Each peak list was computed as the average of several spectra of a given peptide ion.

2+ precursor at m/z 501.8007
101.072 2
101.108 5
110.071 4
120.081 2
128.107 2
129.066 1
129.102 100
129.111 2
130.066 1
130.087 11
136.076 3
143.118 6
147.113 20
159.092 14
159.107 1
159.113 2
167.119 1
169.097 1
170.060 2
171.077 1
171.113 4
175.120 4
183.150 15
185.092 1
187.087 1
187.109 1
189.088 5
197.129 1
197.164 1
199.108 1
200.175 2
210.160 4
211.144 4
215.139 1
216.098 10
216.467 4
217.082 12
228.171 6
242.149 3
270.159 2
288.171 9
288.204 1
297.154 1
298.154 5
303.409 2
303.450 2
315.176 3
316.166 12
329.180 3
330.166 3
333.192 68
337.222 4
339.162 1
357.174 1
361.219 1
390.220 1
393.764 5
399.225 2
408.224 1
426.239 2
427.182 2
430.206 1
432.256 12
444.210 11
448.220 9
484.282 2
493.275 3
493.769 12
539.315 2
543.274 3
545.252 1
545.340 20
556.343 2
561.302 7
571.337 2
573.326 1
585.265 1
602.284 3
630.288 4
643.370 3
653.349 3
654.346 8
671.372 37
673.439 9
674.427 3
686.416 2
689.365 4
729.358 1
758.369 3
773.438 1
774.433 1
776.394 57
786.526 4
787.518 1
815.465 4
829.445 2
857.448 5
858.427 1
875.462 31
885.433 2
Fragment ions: {"y1": 175.12, "y3": 361.22, "y4": 432.26, "y5": 545.34, "y6": 673.44, "y6²⁺": 337.22, "y7": 786.53, "y7²⁺": 393.76, "b2": 217.08, "b3": 330.17, "a2": 189.09, "immonium K": 101.11, "immonium R": 129.11, "y7+i": 787.52}
Interpretation: SELKIAVSR [90%]
Formula: C43H79N13O14
Bonds covered: 6 of 8
Order not fixed by the main ion series: S1-E2, V7-S8

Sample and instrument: Sample origin: Escherichia coli. Method used for fragmentation: HCD.